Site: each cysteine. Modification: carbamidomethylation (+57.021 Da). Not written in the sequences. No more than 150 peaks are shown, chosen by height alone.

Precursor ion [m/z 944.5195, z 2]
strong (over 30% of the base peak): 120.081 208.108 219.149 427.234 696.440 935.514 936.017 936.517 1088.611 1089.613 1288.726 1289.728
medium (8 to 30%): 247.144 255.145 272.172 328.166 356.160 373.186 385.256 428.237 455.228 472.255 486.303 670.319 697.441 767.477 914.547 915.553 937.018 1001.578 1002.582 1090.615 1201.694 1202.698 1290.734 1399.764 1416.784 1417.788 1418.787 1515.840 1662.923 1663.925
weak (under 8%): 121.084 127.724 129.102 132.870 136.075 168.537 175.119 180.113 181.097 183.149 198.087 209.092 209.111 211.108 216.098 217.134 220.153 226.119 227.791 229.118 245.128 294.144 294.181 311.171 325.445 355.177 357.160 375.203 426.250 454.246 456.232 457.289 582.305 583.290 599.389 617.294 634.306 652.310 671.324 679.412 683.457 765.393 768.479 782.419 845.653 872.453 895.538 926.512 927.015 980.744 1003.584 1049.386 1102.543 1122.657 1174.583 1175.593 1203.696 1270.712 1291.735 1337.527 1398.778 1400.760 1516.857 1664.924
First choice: QPFVQSLSSFAPITLPR
Confidence: 99%
Chemical formula: C88H138N22O24; Calculated mass: 1887.0254 Da; Explained intensity: 86%; Bonds covered: 15 of 16; Measured neutral mass: 1887.024 Da
Ion assignments: 936.02 -> precursor-H2O^2 M+1; 935.51 -> precursor-H2O^2; 1088.61 -> y10; 1288.73 -> y12; 120.08 -> imm(F); 1289.73 -> y12 M+1; 208.11 -> b2-H2O; 936.52 -> precursor-H2O^2 M+2; 219.15 -> int FV-CO; 1089.61 -> y10 M+1; 696.44 -> y6; 1417.79 -> y13 M+1; 1416.78 -> y13; 1201.69 -> y11; 1001.58 -> y9; 272.17 -> y2; 455.23 -> b4-NH3; 767.48 -> y7; 1202.70 -> y11 M+1; 1662.92 -> y15; 1663.93 -> y15 M+1; 914.55 -> y8; 356.16 -> b3-NH3; 255.15 -> y2-NH3; 670.32 -> b6-NH3; 1002.58 -> y9 M+1; 697.44 -> y6 M+1; 937.02 -> precursor-H2O^2 M+3; 1515.84 -> y14; 1090.62 -> y10 M+2; 373.19 -> b3; 1399.76 -> y13-NH3; 486.30 -> y4; 385.26 -> y3; 1290.73 -> y12 M+2; 915.55 -> y8 M+1; 1418.79 -> y13 M+2; 247.14 -> int FV; 472.26 -> b4; 582.31 -> b5-H2O; 583.29 -> b5-NH3; 1400.76 -> y13-NH3 M+1; 1174.58 -> b11-H2O; 355.18 -> b3-H2O; 671.32 -> b6-NH3 M+1; 1664.92 -> y15 M+2; 454.25 -> b4-H2O; 220.15 -> int FV-CO M+1; 209.09 -> b2-NH3; 375.20 -> int FVQ; 456.23 -> b4-NH3 M+1; 245.13 -> int PF; 226.12 -> b2; 1003.58 -> y9 M+2; 1398.78 -> y13-H2O; 216.10 -> int QS; 1175.59 -> b11-H2O M+1; 1270.71 -> y12-H2O; 1291.74 -> y12 M+3; 768.48 -> y7 M+1; 175.12 -> y1; 679.41 -> y6-NH3; 1203.70 -> y11 M+2; 782.42 -> b7-H2O; 599.39 -> y5; 121.08 -> imm(F) M+1; 198.09 -> int QS-H2O; 217.13 -> int PF-CO; 357.16 -> b3-NH3 M+1; 209.11 -> b2-H2O M+1

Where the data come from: Cleavage enzyme: trypsin. Instrument used: Q Exactive.